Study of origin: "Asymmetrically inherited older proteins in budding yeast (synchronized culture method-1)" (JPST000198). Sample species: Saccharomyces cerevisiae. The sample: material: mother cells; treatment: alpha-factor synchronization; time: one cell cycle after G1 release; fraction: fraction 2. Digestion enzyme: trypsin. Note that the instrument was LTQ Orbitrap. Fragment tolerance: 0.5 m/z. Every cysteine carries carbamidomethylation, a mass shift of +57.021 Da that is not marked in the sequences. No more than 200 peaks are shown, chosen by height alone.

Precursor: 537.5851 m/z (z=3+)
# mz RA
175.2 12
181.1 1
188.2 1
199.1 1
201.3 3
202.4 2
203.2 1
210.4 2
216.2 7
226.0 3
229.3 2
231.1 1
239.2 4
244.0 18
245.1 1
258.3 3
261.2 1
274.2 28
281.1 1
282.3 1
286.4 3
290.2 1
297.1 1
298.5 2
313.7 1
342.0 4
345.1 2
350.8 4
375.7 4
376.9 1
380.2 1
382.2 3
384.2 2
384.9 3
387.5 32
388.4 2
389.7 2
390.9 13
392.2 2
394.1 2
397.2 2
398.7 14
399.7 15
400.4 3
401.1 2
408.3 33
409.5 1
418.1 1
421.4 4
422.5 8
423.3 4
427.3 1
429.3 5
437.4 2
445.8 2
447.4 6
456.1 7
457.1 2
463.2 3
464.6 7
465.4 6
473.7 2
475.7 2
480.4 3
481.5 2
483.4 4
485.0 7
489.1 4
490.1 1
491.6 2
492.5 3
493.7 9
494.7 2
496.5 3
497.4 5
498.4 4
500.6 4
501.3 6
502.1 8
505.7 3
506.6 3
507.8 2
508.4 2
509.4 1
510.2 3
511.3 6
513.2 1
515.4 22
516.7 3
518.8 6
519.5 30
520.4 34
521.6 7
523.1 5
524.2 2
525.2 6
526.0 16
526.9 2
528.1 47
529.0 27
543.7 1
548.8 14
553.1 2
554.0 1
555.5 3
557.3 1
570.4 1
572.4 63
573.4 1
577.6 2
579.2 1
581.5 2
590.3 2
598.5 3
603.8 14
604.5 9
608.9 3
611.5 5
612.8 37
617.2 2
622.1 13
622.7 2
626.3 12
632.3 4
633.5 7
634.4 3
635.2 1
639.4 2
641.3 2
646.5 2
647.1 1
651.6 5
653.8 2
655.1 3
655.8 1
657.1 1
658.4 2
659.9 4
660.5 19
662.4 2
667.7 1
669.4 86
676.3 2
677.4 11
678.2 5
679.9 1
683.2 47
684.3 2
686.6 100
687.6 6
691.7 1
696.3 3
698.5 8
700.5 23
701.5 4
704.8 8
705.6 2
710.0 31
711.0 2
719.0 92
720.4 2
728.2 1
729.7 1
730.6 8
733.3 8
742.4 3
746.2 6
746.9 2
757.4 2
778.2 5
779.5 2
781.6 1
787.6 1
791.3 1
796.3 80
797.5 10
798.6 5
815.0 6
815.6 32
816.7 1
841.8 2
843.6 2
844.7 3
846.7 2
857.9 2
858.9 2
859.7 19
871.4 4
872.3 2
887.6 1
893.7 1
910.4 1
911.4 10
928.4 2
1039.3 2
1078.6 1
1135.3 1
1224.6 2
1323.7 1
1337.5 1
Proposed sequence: HEDDEGIDQGQIVR (confidence 0.99)
Mass error: +0.2 ppm
Bond coverage: 10 of 13
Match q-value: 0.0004
Source protein: Epsin-1 (ENT1, Q12518)
Taxon: Saccharomyces cerevisiae
Matched peaks: y1 = 175.2, y2 = 274.2, y3 = 387.5, y4 = 515.4, y5 = 572.4, y6 = 700.5, y7 = 815.6, y7^2 = 408.3, y9^2 = 493.7, b3 = 382.2, b5 = 626.3, b6 = 683.2, b7 = 796.3, b7^2 = 398.7, b8 = 911.4, b9^2 = 520.4, b11^2 = 612.8, b12^2 = 669.4, b13^2 = 719.0, b11-H2O^2 = 603.8, b12-H2O^2 = 660.5, b13-H2O^2 = 710.0, a2 = 239.2, b10^2 or y10-H2O^2 = 548.8, y3 iso1 = 388.4, y5 iso1 = 573.4, b6 iso1 = 684.3, y6 iso1 = 701.5, b7 iso1 = 797.5, y7 iso1 = 816.7